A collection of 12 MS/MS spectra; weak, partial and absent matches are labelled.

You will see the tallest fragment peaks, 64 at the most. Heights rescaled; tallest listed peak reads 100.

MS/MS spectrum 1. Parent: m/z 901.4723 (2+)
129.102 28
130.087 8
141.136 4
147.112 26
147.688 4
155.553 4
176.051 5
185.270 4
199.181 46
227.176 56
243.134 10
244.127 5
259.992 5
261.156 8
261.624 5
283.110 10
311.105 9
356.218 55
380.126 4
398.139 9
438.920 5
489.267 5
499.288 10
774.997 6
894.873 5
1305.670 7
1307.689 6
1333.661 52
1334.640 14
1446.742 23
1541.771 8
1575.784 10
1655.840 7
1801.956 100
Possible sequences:
1. ILEIGQN[Ammonia-loss]GIRTEFSNK - speculative
2. ILEIGQ[Ammonia-loss]NGIRTEFSNK - speculative
Peak labels (best match):
129.102 28 y1-H2O
130.087 8 y1-NH3
141.136 4 unassigned
147.112 26 y1
147.688 4 unassigned
155.553 4 unassigned
176.051 5 unassigned
185.270 4 unassigned
199.181 46 a2
227.176 56 b2
243.134 10 LE internal
244.127 5 y2-NH3
259.992 5 unassigned
261.156 8 y2
261.624 5 unassigned
283.110 10 unassigned
311.105 9 unassigned
356.218 55 b3
380.126 4 unassigned
398.139 9 unassigned
438.920 5 unassigned
489.267 5 unassigned
499.288 10 unassigned
774.997 6 unassigned
894.873 5 unassigned
1305.670 7 unassigned
1307.689 6 b12
1333.661 52 y12
1334.640 14 unassigned
1446.742 23 y13
1541.771 8 b14
1575.784 10 y14
1655.840 7 b15
1801.956 100 prec

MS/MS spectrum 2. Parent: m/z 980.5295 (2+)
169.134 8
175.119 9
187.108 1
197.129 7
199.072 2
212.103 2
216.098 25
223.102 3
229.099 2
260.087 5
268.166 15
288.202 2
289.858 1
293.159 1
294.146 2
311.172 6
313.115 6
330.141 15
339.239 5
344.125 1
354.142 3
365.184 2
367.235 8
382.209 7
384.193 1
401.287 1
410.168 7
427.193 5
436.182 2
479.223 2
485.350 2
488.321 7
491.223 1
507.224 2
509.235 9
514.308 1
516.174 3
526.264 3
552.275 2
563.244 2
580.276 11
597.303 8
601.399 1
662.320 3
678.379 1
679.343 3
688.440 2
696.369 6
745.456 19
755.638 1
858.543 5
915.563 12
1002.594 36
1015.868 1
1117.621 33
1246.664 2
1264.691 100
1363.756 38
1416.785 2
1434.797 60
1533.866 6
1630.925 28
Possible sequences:
1. TNNPVAVFDSGIGSLSIIR - firm
Peak labels:
169.134 8 PV-CO internal
175.119 9 y1
187.108 1 unassigned
197.129 7 PV internal
199.072 2 b2-NH3
212.103 2 NP internal
216.098 25 b2
223.102 3 unassigned
229.099 2 unassigned
260.087 5 DSG internal
268.166 15 PVA internal
288.202 2 y2
289.858 1 unassigned
293.159 1 unassigned
294.146 2 unassigned
311.172 6 NPV internal
313.115 6 b3-NH3
330.141 15 b3
339.239 5 unassigned
344.125 1 unassigned
354.142 3 unassigned
365.184 2 unassigned
367.235 8 PVAV internal
382.209 7 NPVA internal
384.193 1 unassigned
401.287 1 y3
410.168 7 b4-NH3
427.193 5 b4
436.182 2 unassigned
479.223 2 unassigned
485.350 2 unassigned
488.321 7 y4
491.223 1 unassigned
507.224 2 unassigned
509.235 9 b5-NH3
514.308 1 unassigned
516.174 3 unassigned
526.264 3 b5
552.275 2 unassigned
563.244 2 unassigned
580.276 11 b6-NH3
597.303 8 b6
601.399 1 y5
662.320 3 unassigned
678.379 1 unassigned
679.343 3 b7-NH3
688.440 2 y6
696.369 6 b7
745.456 19 y7
755.638 1 unassigned
858.543 5 y8
915.563 12 y9
1002.594 36 y10
1015.868 1 unassigned
1117.621 33 y11
1246.664 2 unassigned
1264.691 100 y12
1363.756 38 y13
1416.785 2 y14-H2O
1434.797 60 y14
1533.866 6 y15
1630.925 28 y16

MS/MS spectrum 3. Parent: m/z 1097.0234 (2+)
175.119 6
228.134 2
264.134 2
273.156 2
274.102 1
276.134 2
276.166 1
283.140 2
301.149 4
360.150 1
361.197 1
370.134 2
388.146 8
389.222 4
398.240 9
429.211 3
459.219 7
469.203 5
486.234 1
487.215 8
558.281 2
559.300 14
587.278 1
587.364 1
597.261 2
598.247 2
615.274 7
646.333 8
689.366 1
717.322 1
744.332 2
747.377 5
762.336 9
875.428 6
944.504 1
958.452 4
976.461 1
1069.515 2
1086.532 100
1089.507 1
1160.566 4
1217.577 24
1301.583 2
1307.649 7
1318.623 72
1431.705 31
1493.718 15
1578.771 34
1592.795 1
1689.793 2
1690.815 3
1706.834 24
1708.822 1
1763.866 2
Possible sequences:
1. N[Deamidated]ASGGVQFITMPNQTSPWTR - firm
Peak labels:
175.119 6 y1
228.134 2 VQ internal
264.134 2 unassigned
273.156 2 unassigned
274.102 1 b3
276.134 2 QF internal
276.166 1 y2
283.140 2 unassigned
301.149 4 SGGV internal
360.150 1 a5
361.197 1 unassigned
370.134 2 b5-H2O
388.146 8 b5
389.222 4 unassigned
398.240 9 unassigned
429.211 3 unassigned
459.219 7 a6
469.203 5 b6-H2O
486.234 1 unassigned
487.215 8 b6
558.281 2 unassigned
559.300 14 y4
587.278 1 a7
587.364 1 unassigned
597.261 2 b7-H2O
598.247 2 b7-NH3
615.274 7 b7
646.333 8 y5
689.366 1 unassigned
717.322 1 unassigned
744.332 2 b8-H2O
747.377 5 y6
762.336 9 b8
875.428 6 b9
944.504 1 unassigned
958.452 4 b10-H2O
976.461 1 b10
1069.515 2 y9-NH3
1086.532 100 y9
1089.507 1 b11-H2O
1160.566 4 unassigned
1217.577 24 y10
1301.583 2 b13-NH3
1307.649 7 unassigned
1318.623 72 b13
1431.705 31 y12
1493.718 15 unassigned
1578.771 34 y13
1592.795 1 unassigned
1689.793 2 y14-NH3
1690.815 3 unassigned
1706.834 24 y14
1708.822 1 unassigned
1763.866 2 unassigned

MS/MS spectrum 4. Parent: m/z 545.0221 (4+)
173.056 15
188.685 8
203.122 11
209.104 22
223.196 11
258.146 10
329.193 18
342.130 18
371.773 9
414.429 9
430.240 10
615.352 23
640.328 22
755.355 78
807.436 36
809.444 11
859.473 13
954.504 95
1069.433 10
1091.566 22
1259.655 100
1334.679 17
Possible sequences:
1. N[Deamidated]GLKPEDYPAHFEEVRFK - good
Peak labels:
173.056 15 b2
188.685 8 unassigned
203.122 11 unassigned
209.104 22 AH internal
223.196 11 unassigned
258.146 10 a3
329.193 18 unassigned
342.130 18 PED internal
371.773 9 unassigned
414.429 9 unassigned
430.240 10 unassigned
615.352 23 unassigned
640.328 22 b6
755.355 78 b7
807.436 36 y6
809.444 11 unassigned
859.473 13 unassigned
954.504 95 y7
1069.433 10 unassigned
1091.566 22 y8
1259.655 100 y10
1334.679 17 unassigned

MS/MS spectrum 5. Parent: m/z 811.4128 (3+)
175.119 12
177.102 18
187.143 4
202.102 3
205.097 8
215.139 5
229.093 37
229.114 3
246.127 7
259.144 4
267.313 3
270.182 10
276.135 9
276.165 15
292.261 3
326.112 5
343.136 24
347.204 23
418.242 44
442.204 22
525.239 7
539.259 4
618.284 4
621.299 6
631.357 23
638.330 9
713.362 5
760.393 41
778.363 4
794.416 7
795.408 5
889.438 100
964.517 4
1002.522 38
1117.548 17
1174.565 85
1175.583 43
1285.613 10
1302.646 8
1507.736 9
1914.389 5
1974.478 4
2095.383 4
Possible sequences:
1. NNNVTIGVLGFQGDIEENVAATR at M+1 - firm
Peak labels:
175.119 12 y1
177.102 18 GF-CO internal
187.143 4 TI-CO internal
202.102 3 unassigned
205.097 8 GF internal
215.139 5 TI internal
229.093 37 b2
229.114 3 unassigned
246.127 7 unassigned
259.144 4 y2-NH3
267.313 3 unassigned
270.182 10 IGV internal
276.135 9 FQ internal
276.165 15 y2
292.261 3 unassigned
326.112 5 b3-NH3
343.136 24 b3
347.204 23 y3
418.242 44 y4
442.204 22 b4
525.239 7 b5-H2O
539.259 4 unassigned
618.284 4 unassigned
621.299 6 unassigned
631.357 23 y6
638.330 9 b6-H2O
713.362 5 b7
760.393 41 y7
778.363 4 unassigned
794.416 7 b8-H2O
795.408 5 b8-NH3
889.438 100 y8
964.517 4 b10-H2O
1002.522 38 y9
1117.548 17 y10
1174.565 85 y11
1175.583 43 unassigned
1285.613 10 y12-NH3
1302.646 8 y12
1507.736 9 unassigned
1914.389 5 unassigned
1974.478 4 unassigned
2095.383 4 unassigned

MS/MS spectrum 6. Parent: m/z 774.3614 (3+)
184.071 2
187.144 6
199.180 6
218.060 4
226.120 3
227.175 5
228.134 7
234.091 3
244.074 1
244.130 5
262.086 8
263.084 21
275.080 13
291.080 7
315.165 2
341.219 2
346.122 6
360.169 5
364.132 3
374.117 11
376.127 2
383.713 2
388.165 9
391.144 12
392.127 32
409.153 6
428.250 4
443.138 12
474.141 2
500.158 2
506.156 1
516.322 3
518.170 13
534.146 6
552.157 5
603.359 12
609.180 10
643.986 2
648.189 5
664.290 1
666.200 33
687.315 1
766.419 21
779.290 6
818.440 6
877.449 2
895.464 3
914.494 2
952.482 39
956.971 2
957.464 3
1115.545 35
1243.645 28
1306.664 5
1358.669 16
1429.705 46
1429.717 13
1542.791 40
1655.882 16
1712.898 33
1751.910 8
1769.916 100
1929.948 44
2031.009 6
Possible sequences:
1. C[Pyro-carbamidomethyl]FTC[Carbamidomethyl]GGLIADKYGEYSNRVK - fair
Peak labels:
184.071 2 unassigned
187.144 6 unassigned
199.180 6 LI-CO internal
218.060 4 C[Carbamidomethyl]G internal
226.120 3 unassigned
227.175 5 LI internal
228.134 7 GGL internal
234.091 3 TC[Carbamidomethyl]-CO internal
244.074 1 TC[Carbamidomethyl]-H2O internal
244.130 5 DK internal
262.086 8 TC[Carbamidomethyl] internal
263.084 21 a2
275.080 13 C[Carbamidomethyl]GG internal
291.080 7 b2
315.165 2 ADK internal
341.219 2 GGLI internal
346.122 6 unassigned
360.169 5 unassigned
364.132 3 a3
374.117 11 b3-H2O
376.127 2 TC[Carbamidomethyl]GG internal
383.713 2 y6²⁺
388.165 9 C[Carbamidomethyl]GGL internal
391.144 12 FTC[Carbamidomethyl]-H2O internal
392.127 32 b3
409.153 6 FTC[Carbamidomethyl] internal
428.250 4 IADK internal
443.138 12 unassigned
474.141 2 unassigned
500.158 2 unassigned
506.156 1 unassigned
516.322 3 y4
518.170 13 unassigned
534.146 6 b4-H2O
552.157 5 b4
603.359 12 y5
609.180 10 b5
643.986 2 y17³⁺
648.189 5 b6-H2O
664.290 1 unassigned
666.200 33 b6
687.315 1 unassigned
766.419 21 y6
779.290 6 b7
818.440 6 unassigned
877.449 2 y7-H2O
895.464 3 y7
914.494 2 unassigned
952.482 39 y8
956.971 2 y17-NH3²⁺
957.464 3 y17-NH3²⁺+i
1115.545 35 y9
1243.645 28 y10
1306.664 5 unassigned
1358.669 16 y11
1429.705 46 y12
1429.717 13 unassigned
1542.791 40 y13
1655.882 16 y14
1712.898 33 y15
1751.910 8 y16-H2O
1769.916 100 y16
1929.948 44 y17
2031.009 6 y18

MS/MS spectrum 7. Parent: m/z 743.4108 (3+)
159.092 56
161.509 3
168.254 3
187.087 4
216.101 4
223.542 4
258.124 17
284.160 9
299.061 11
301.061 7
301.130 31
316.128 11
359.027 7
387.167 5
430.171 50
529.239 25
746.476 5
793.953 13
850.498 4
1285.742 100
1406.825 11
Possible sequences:
1. [Carbamyl]-AWEVLSTLPEAELTKIKEK - speculative
Peak labels:
159.092 56 Imm-W
161.509 3 unassigned
168.254 3 unassigned
187.087 4 unassigned
216.101 4 unassigned
223.542 4 unassigned
258.124 17 unassigned
284.160 9 unassigned
299.061 11 unassigned
301.061 7 unassigned
301.130 31 b2
316.128 11 WE internal
359.027 7 unassigned
387.167 5 unassigned
430.171 50 b3
529.239 25 b4
746.476 5 y6
793.953 13 y14²⁺
850.498 4 y15²⁺
1285.742 100 y11
1406.825 11 unassigned

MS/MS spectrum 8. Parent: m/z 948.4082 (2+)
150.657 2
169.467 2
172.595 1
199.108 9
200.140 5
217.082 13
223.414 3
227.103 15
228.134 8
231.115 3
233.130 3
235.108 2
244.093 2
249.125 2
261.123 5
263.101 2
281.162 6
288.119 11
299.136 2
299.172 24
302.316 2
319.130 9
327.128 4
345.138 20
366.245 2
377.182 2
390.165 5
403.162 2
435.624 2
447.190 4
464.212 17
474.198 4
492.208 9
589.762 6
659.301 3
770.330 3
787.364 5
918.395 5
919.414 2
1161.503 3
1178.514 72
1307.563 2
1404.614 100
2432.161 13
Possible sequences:
1. TDAGFPEPYMQN[Ammonia-loss]NDVSK - speculative
2. TDAGFPEPYMQNN[Ammonia-loss]DVSK - speculative
Peak labels (best match):
150.657 2 unassigned
169.467 2 unassigned
172.595 1 unassigned
199.108 9 PE-CO internal
200.140 5 unassigned
217.082 13 b2
223.414 3 unassigned
227.103 15 PE internal
228.134 8 unassigned
231.115 3 unassigned
233.130 3 PY-CO internal
235.108 2 unassigned
244.093 2 DAG internal
249.125 2 unassigned
261.123 5 PY internal
263.101 2 unassigned
281.162 6 unassigned
288.119 11 b3
299.136 2 unassigned
299.172 24 unassigned
302.316 2 unassigned
319.130 9 unassigned
327.128 4 b4-H2O
345.138 20 b4
366.245 2 unassigned
377.182 2 unassigned
390.165 5 EPY internal
403.162 2 unassigned
435.624 2 unassigned
447.190 4 unassigned
464.212 17 a5
474.198 4 b5-H2O
492.208 9 b5
589.762 6 y10²⁺
659.301 3 y6
770.330 3 y7-NH3
787.364 5 y7
918.395 5 y8
919.414 2 unassigned
1161.503 3 unassigned
1178.514 72 y10
1307.563 2 y11
1404.614 100 y12
2432.161 13 unassigned

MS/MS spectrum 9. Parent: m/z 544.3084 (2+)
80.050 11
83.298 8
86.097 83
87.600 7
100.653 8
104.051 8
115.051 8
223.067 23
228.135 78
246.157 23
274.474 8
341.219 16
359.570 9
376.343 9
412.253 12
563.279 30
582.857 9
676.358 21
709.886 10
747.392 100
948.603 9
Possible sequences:
1. [Carbamyl]-ALLALSTEAR - good
Peak labels:
80.050 11 unassigned
83.298 8 unassigned
86.097 83 Imm-L/I
87.600 7 unassigned
100.653 8 unassigned
104.051 8 unassigned
115.051 8 b1
223.067 23 unassigned
228.135 78 b2
246.157 23 y2
274.474 8 unassigned
341.219 16 b3
359.570 9 unassigned
376.343 9 unassigned
412.253 12 b4
563.279 30 y5
582.857 9 unassigned
676.358 21 y6
709.886 10 unassigned
747.392 100 y7
948.603 9 unassigned

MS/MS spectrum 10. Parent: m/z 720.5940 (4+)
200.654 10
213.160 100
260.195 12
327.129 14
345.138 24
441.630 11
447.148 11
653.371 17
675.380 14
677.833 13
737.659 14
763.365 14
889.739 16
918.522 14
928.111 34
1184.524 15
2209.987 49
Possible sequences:
1. VIENTLHDMMK[Acetyl]GNPDRSMDQHQIK - speculative
Peak labels:
200.654 10 unassigned
213.160 100 b2
260.195 12 y2
327.129 14 NPD internal
345.138 24 ENT internal
441.630 11 unassigned
447.148 11 unassigned
653.371 17 y5
675.380 14 unassigned
677.833 13 b11²⁺
737.659 14 unassigned
763.365 14 b13²⁺
889.739 16 y22³⁺
918.522 14 unassigned
928.111 34 unassigned
1184.524 15 b10
2209.987 49 y18

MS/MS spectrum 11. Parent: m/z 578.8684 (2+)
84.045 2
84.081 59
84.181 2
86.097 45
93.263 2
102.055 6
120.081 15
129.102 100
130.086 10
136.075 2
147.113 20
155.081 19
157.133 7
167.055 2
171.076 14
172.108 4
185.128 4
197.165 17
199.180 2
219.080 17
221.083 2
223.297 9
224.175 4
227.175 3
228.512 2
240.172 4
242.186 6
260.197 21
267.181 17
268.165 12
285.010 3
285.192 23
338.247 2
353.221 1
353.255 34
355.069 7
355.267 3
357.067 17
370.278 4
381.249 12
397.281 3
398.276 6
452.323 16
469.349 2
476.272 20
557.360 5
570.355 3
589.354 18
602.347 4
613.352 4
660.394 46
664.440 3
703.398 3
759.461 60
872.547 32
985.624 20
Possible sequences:
1. [Carbamyl]-KLLVAISEIK - good
Peak labels:
84.045 2 Imm-E-H2O
84.081 59 Imm-K-NH3
84.181 2 unassigned
86.097 45 Imm-L/I
93.263 2 unassigned
102.055 6 Imm-E
120.081 15 unassigned
129.102 100 y1-H2O
130.086 10 y1-NH3
136.075 2 unassigned
147.113 20 y1
155.081 19 unassigned
157.133 7 AI-CO internal
167.055 2 unassigned
171.076 14 unassigned
172.108 4 b1
185.128 4 AI internal
197.165 17 unassigned
199.180 2 LL-CO internal
219.080 17 unassigned
221.083 2 unassigned
223.297 9 unassigned
224.175 4 unassigned
227.175 3 LL internal
228.512 2 unassigned
240.172 4 unassigned
242.186 6 y2-H2O
260.197 21 y2
267.181 17 b2-H2O
268.165 12 b2-NH3
285.010 3 unassigned
285.192 23 b2
338.247 2 unassigned
353.221 1 unassigned
353.255 34 unassigned
355.069 7 unassigned
355.267 3 unassigned
357.067 17 unassigned
370.278 4 a3
381.249 12 b3-NH3
397.281 3 LLVA internal
398.276 6 b3
452.323 16 unassigned
469.349 2 unassigned
476.272 20 y4
557.360 5 unassigned
570.355 3 prec-NH3²⁺
589.354 18 y5
602.347 4 unassigned
613.352 4 unassigned
660.394 46 y6
664.440 3 b6-NH3
703.398 3 unassigned
759.461 60 y7
872.547 32 y8
985.624 20 y9

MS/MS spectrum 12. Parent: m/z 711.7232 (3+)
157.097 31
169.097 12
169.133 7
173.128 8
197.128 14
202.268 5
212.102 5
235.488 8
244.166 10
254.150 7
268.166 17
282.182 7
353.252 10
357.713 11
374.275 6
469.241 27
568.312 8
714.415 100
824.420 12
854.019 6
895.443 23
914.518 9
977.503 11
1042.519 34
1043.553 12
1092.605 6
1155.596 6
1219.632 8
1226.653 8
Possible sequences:
1. [Carbamyl]-ILNVDHLEIETVPNEKVK - tentative
Peak labels:
157.097 31 b1
169.097 12 unassigned
169.133 7 VP-CO internal
173.128 8 unassigned
197.128 14 VP internal
202.268 5 unassigned
212.102 5 PN internal
235.488 8 unassigned
244.166 10 unassigned
254.150 7 unassigned
268.166 17 unassigned
282.182 7 unassigned
353.252 10 unassigned
357.713 11 y6²⁺
374.275 6 y3
469.241 27 PNEK internal
568.312 8 PNEKV internal
714.415 100 y6
824.420 12 unassigned
854.019 6 unassigned
895.443 23 unassigned
914.518 9 y8
977.503 11 b8
1042.519 34 unassigned
1043.553 12 unassigned
1092.605 6 unassigned
1155.596 6 unassigned
1219.632 8 b10
1226.653 8 unassigned

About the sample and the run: Material from Nitrososphaera viennensis EN76 was analysed. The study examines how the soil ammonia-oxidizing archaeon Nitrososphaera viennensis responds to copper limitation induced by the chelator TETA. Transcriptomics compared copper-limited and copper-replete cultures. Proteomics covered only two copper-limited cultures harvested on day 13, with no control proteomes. Digestion was done with trypsin. Note that the instrument was Q Exactive Plus. Fragments with a clear isotope pattern were recalculated as singly charged ions.